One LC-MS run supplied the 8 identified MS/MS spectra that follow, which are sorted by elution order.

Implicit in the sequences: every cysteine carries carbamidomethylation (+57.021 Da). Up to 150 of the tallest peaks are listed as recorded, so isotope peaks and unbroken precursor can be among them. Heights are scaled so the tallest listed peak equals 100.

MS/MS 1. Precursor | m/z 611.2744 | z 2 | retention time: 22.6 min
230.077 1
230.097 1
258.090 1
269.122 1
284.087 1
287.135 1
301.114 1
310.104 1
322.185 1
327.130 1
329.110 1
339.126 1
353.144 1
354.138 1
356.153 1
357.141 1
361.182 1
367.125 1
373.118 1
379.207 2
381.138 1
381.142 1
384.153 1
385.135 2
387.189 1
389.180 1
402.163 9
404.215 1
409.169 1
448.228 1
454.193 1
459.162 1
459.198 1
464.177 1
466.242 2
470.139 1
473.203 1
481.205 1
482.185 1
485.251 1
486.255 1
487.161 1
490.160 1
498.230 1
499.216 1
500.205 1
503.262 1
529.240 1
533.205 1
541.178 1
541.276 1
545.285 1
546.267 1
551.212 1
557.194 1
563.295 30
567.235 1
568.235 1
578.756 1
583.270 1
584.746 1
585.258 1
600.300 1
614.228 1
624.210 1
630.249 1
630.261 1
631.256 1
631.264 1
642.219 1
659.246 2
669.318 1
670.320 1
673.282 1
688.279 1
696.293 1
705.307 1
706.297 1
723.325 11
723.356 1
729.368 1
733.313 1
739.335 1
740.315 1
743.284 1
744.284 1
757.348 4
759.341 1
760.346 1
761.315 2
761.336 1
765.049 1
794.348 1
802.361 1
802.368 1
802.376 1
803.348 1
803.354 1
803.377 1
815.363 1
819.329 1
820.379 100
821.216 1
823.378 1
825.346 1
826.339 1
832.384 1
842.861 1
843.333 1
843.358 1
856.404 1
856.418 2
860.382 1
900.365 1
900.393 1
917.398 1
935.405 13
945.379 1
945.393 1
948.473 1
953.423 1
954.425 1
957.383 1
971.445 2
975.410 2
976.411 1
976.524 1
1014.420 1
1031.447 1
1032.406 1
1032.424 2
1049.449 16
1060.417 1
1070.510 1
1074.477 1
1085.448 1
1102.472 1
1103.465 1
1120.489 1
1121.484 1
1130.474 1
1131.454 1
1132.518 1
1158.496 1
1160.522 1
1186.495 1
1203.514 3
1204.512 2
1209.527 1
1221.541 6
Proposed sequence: TANDPCPSGFR (almost certain)
Elemental formula: C50H76N16O18S
Error: +8.0 ppm
Matched intensity: 78%
Cleavages seen: 9 of 10
What each peak is:
y7	820.379
y5	563.295
y9	1049.449
y8	935.405
y6	723.325
b4	402.163
parent	1221.541
b6	659.246
y9-NH3	1032.424
b4-NH3	385.135
y4	466.242
y3	379.207
y10	1120.489
y5-NH3	546.267
b3	287.135
b5	499.216
AND internal	301.114
y7-NH3	803.354
b4-H2O	384.153
PC internal	258.090
y6-NH3	706.297
y10-NH3	1103.465
y10 M+1	1121.484
b6-NH3	642.219
b5-H2O	481.205
y8-H2O	917.398
b5-NH3	482.185
y9-H2O	1031.447
ND internal	230.077
DPC internal	373.118
y10-H2O	1102.472
y2	322.185
NDP internal	327.130
y5-H2O	545.285
b8	843.333
PC-CO internal	230.097
PSGF internal	389.180
NDPC internal	487.161
b3-H2O	269.122
y7-H2O	802.368
y4-H2O	448.228
y8-H2O++	459.198

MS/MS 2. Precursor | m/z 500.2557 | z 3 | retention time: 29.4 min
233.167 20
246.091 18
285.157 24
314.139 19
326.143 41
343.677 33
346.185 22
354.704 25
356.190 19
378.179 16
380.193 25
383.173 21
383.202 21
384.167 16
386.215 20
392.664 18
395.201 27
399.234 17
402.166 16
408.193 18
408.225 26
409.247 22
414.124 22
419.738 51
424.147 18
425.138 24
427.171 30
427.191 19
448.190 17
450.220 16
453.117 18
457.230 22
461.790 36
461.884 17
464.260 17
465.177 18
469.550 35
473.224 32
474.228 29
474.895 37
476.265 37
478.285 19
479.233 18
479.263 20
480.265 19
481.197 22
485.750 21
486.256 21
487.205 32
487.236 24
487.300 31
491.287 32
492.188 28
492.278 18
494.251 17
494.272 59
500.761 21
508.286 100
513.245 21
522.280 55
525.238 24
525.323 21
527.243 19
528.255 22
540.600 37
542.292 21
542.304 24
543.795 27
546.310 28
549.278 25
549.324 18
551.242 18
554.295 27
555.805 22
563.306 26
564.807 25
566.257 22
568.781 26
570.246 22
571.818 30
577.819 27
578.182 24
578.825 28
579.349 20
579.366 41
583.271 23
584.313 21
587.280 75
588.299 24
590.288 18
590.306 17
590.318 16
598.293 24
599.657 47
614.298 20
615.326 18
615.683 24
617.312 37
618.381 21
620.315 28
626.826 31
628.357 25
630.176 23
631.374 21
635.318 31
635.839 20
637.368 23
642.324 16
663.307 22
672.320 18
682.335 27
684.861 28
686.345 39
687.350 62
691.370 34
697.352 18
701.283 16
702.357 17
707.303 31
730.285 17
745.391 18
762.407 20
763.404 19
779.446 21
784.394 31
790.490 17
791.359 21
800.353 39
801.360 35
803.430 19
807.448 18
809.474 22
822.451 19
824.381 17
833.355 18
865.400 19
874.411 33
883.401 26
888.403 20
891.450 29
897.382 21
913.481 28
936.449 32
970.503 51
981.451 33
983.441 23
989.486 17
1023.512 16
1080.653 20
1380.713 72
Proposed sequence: TQDALGNIVHSTDK (highly likely)
Elemental formula: C62H103N19O24
Error: +2.0 ppm
Matched intensity: 11%
Cleavages seen: 9 of 13
Protein: Teneurin-like YD-shell domain-containing protein (D1632_10710, A0A3M7LBY0)
What each peak is:
y5	587.280
y9	970.503
y6	686.345
y6++	343.677
y12++	635.318
y8	913.481
y11++	577.819
b11++	568.781
y5-NH3	570.246
y9++	485.750
y9++ M+1	486.256
y10++	542.292
parent-H2O+++	494.251
y4	450.220

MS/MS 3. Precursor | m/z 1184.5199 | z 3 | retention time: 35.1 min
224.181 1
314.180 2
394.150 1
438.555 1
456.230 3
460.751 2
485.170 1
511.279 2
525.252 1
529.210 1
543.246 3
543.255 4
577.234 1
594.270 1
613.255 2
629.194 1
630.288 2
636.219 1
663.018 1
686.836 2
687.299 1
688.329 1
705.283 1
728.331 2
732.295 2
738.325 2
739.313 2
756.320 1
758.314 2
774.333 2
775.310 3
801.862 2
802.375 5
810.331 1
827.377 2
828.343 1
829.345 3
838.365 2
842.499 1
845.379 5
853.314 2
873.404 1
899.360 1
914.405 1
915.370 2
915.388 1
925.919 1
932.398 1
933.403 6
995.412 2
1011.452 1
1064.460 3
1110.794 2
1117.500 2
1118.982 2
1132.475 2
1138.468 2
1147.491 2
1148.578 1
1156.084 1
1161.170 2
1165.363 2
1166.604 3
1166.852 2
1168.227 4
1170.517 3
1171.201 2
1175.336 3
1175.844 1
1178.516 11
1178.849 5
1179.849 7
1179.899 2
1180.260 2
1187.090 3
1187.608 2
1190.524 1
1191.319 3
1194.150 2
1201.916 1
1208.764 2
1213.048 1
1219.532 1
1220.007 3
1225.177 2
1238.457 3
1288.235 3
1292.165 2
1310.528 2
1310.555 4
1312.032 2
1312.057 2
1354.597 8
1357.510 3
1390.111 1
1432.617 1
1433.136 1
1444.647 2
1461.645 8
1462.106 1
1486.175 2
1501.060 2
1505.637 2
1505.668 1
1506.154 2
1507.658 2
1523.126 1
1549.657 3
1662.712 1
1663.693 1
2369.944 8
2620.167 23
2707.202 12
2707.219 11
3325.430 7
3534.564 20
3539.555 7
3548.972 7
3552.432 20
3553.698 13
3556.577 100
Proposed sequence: INNNSSGSASPSTTNCEDITENQEKTFDSFTR (highly likely)
Elemental formula: C143H223N43O61S
Error: -0.3 ppm
Matched intensity: 23%
Cleavages seen: 13 of 31
Protein: Streptolysin O (D1632_04105, A0A3M7LGB3)
What each peak is:
y22	2620.167
y23	2707.202
parent-H2O+++	1178.516
y26++	1461.645
parent-H2O+++ M+1	1178.849
b9	845.379
y22++	1310.555
b5	543.255
b4	456.230
b10-NH3	915.370
y13++	801.862
a3	314.180
y18++	1117.500
y11++	686.836
b8	774.333
b6-NH3	613.255
b6	630.288
b9-H2O	827.377
b9-NH3	828.343
b7	687.299
b10	932.398
y25++	1433.136
b8-H2O	756.320
y7	873.404
b5-H2O	525.252
y30++	1662.712
b10-H2O	914.405
b11-H2O	1011.452
b15	1432.617

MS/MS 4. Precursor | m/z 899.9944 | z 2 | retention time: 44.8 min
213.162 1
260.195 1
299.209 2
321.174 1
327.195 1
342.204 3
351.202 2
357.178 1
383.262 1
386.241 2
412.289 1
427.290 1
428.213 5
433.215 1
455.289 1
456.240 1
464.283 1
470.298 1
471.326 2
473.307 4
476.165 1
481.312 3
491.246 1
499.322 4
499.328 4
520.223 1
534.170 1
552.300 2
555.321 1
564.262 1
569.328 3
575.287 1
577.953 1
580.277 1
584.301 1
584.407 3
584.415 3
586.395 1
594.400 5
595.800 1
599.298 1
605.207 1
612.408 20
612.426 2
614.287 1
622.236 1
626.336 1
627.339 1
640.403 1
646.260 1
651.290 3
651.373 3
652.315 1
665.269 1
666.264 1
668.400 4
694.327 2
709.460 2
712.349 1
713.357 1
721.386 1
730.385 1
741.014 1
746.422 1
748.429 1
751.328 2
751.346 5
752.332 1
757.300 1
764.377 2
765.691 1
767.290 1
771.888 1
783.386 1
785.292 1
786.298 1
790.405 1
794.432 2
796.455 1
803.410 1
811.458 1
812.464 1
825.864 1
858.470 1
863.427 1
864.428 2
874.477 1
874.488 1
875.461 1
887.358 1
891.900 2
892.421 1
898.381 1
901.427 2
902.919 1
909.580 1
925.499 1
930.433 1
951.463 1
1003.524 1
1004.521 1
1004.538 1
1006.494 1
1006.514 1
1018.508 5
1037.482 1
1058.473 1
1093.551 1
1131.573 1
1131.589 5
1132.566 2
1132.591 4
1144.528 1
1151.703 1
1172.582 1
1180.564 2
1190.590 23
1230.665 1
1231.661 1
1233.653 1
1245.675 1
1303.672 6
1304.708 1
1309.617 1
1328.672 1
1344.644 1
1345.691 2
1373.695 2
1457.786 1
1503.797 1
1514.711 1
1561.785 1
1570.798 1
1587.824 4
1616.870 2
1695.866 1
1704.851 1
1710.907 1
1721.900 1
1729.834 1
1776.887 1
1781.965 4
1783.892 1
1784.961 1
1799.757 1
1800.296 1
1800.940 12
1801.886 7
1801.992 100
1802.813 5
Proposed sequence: LVELNVQEQCINVIK (highly likely)
Elemental formula: C78H135N21O25S
Error: +4.7 ppm
Matched intensity: 11%
Cleavages seen: 11 of 14
Protein: Carbonic anhydrase (D1631_01990, A0A3M7LFR2)
What each peak is:
y9	1131.589
b6	668.400
y4	473.307
y9 M+1	1132.591
b3	342.204
b5	569.328
b6-NH3	651.373
b5-NH3	552.300
a6	640.403
y10 M+1	1231.661
y10	1230.665
y8	1003.524
y8 M+1	1004.521
b8	925.499
b7	796.455
y5	586.395
y6	746.422
y2	260.195
y7	874.488
y12	1457.786
a4	427.290
b4	455.289
b2	213.162

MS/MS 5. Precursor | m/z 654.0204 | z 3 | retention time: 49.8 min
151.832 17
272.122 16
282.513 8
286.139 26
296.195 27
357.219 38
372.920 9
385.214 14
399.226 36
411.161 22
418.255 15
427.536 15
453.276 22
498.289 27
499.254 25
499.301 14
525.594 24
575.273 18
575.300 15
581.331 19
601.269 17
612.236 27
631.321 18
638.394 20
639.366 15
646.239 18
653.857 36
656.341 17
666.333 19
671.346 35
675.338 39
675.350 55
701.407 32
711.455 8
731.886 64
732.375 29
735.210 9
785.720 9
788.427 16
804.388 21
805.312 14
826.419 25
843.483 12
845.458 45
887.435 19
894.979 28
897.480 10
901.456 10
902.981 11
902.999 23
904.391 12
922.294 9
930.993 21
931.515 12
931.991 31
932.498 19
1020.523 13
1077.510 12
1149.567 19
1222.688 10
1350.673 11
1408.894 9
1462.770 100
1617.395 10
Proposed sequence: VGDLIISLMDSNNKDVVK (highly likely)
Elemental formula: C84H146N22O29S
Error: +2.4 ppm
Matched intensity: 30%
Cleavages seen: 6 of 17
What each peak is:
y13	1462.770
y13++	731.886
y12++	675.338
GDLI internal	399.226
b5	498.289
GDL internal	286.139
y17++	930.993
y10	1149.567
y12-H2O++	666.333
y10++	575.273
y14++	788.427
b3	272.122
b4	385.214

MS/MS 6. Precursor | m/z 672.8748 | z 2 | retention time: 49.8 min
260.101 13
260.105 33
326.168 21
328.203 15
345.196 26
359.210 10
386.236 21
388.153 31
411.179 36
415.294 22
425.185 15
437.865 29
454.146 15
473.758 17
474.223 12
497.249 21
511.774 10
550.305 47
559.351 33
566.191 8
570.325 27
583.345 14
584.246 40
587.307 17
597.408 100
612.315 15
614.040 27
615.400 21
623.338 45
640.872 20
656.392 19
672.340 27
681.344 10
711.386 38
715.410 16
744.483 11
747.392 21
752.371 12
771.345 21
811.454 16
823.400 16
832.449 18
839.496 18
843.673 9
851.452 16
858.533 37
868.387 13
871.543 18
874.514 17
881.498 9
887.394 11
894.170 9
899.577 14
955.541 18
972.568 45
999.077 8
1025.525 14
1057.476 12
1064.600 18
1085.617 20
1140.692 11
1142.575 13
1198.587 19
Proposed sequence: MGAINNFPIVLR (highly likely)
Elemental formula: C61H101N17O15S
Error: -2.5 ppm
Matched intensity: 23%
Cleavages seen: 5 of 11
What each peak is:
y5	597.408
y8	972.568
b6-NH3	584.246
y7	858.533
b3	260.105
y10-NH3++	570.325
y8-NH3	955.541
y6	744.483

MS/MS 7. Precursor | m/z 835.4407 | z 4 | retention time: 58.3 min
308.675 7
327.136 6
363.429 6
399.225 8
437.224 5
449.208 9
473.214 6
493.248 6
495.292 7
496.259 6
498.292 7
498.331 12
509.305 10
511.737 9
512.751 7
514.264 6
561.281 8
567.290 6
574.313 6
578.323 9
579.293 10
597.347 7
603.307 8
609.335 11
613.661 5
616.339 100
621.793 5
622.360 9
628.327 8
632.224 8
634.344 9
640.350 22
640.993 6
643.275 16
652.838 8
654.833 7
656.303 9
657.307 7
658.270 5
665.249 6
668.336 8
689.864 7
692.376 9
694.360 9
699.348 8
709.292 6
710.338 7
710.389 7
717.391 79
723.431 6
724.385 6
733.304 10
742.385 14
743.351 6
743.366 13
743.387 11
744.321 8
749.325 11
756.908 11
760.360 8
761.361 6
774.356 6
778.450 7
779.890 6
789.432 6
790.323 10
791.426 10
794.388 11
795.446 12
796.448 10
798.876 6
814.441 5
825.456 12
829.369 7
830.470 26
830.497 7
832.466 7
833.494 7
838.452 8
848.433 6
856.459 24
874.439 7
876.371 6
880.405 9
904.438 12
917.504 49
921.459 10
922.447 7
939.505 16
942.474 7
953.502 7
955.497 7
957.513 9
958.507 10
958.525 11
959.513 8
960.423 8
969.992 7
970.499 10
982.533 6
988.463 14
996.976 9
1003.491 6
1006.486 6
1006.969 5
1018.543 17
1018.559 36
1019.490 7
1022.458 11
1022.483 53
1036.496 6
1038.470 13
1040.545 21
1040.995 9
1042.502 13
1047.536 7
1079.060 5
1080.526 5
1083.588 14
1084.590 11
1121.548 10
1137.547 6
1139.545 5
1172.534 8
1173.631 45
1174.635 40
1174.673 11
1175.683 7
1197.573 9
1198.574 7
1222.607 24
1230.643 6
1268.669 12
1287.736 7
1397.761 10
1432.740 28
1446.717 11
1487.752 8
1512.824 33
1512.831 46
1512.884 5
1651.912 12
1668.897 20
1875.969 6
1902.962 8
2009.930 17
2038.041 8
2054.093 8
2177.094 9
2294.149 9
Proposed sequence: NLPALMTTQITTYTYNPQIGVTSITPTSGVR (highly likely)
Elemental formula: C147H240N38O48S
Error: +3.3 ppm
Matched intensity: 28%
Cleavages seen: 12 of 30
Protein: RHS repeat protein (D1632_15390, A0A3M7L862)
What each peak is:
y6	616.339
y7	717.391
y9	917.504
y15	1512.831
y10	1018.559
y8	830.470
b6	640.350
y19-H2O++	1018.543
b10	1083.588
b12-NH3	1268.669
b10 M+1	1084.590
y15++	756.908
b5	509.305
y14-H2O	1397.761
b9	970.499
SITP internal	399.225
y19	2054.093
y6++	308.675
PQIGV internal	495.292
y13	1287.736

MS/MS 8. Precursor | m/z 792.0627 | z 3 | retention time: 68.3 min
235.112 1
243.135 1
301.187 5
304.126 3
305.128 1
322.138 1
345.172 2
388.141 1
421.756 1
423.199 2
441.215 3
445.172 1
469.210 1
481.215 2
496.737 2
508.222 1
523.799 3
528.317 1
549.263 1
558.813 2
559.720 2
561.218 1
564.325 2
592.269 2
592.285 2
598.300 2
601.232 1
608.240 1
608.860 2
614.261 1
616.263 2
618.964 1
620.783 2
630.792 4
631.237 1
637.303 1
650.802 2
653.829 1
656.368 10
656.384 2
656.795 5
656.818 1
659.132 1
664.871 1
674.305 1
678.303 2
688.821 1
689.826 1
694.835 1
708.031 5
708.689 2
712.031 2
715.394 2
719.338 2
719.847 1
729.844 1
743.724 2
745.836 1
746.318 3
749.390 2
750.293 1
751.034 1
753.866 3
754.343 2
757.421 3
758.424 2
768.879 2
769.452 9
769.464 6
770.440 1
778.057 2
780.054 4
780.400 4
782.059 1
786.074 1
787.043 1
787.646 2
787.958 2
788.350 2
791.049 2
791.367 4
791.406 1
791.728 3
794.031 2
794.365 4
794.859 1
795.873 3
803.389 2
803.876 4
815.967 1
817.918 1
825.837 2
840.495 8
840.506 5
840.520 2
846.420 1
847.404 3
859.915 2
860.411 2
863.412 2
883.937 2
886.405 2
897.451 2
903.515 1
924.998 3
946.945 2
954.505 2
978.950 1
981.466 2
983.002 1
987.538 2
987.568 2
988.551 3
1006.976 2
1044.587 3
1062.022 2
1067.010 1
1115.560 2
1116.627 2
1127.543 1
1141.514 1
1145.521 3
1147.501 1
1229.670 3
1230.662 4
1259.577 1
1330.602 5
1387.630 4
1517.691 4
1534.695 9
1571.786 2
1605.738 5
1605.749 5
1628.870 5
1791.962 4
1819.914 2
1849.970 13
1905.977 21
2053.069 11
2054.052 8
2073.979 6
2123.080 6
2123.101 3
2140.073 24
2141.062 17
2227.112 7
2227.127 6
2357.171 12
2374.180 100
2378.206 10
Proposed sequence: FSSFGGYDGKVNAGFAIQNLGPK (almost certain)
Elemental formula: C109H160N28O32
Error: -3.8 ppm
Matched intensity: 56%
Cleavages seen: 18 of 22
Protein: Type IX secretion system protein PorV domain-containing protein (D1631_08170, A0A3M7LDE2)
What each peak is:
parent	2374.180
y21	2140.073
y19	1905.977
y21 M+1	2141.062
y20	2053.069
y6	656.368
b15	1534.695
y7	769.452
y8	840.495
y22	2227.112
y21-NH3	2123.080
b20	2073.979
b16	1605.738
b13	1330.602
y3	301.187
y16	1628.870
b13-H2O++	656.795
b16-H2O++	794.365
y12 M+1	1230.662
b14	1387.630
y17	1791.962
b15-NH3	1517.691
y12	1229.670
y15++	757.421
b7	746.318
b3-H2O	304.126
y18++	924.998
a4	441.215
y10	1044.587
b11	1145.521
b17++	859.915
y21-NH3++	1062.022
y9	987.568
b17++ M+1	860.411
b3-H2O M+1	305.128
b4	469.210
y5	528.317
b12	1259.577
y13++	664.871
b2	235.112
parent-H2O+++	786.074
b3	322.138
b5-H2O	508.222

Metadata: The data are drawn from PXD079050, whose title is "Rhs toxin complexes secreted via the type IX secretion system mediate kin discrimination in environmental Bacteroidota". Material from Chryseobacterium nematophagum was analysed. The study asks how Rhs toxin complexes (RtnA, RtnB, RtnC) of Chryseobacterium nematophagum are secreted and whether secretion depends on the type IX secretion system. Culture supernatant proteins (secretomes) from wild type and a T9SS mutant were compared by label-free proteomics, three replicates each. Experimental condition: material: culture supernatant (secreted proteins); genotype: wild type; time: overnight culture; extract: TCA precipitation. For digestion, trypsin was used. The data come from timsTOF HT.